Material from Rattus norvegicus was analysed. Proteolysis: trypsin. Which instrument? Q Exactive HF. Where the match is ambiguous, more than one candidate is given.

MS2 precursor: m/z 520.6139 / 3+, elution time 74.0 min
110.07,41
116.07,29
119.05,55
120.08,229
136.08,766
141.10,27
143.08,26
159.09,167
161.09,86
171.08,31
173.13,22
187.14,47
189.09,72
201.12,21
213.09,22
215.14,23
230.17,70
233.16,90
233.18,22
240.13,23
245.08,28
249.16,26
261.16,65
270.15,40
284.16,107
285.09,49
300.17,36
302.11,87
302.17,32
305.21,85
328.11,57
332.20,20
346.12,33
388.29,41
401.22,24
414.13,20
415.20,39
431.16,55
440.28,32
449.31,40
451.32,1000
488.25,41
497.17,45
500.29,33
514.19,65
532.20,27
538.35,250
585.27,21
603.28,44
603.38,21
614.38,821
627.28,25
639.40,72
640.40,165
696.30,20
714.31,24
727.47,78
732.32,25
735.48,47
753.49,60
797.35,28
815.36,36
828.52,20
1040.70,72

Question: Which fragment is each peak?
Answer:
ion	m/z
y1 +K(tmtpro)	451.32
y2 +Y	614.38
y3 +L	727.47
y4 +T	828.52
b2 +TS	189.09
b3 +I	302.17
b4 +W	488.25
b5 +D	603.28
b6 +E	732.32
b2-H2O	171.08
b3-H2O	284.16
b5-H2O	585.27
b6-H2O	714.31
b7-H2O	815.36
a2	161.09
SI-CO internal	173.13
TL-CO internal	187.14
SI internal	201.12
TL internal	215.14
DE internal	245.08
IW internal	300.17
WD internal	302.11
DET-H2O internal	328.11
DET internal	346.12
IWD internal	415.20
WDE internal	431.16
WDET internal	532.20
imm. Y	136.08
imm. W	159.09
cleaved tag	305.21

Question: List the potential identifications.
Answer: TSIWDETLYK(tmtpro) - 99%

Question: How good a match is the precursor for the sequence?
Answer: The computed m/z is 520.6141; the error is therefore -0.3 ppm.

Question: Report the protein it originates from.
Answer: Ras-related GTP-binding protein A (Rraga, Q63486), residues 162 to 171 (not unique: other genes encoding it, 1).

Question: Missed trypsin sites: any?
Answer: Count: 0.

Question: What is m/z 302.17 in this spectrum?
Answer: The peak at m/z 302.17 comes from b3, that is, the first 3 residues (TSI), charge 1+.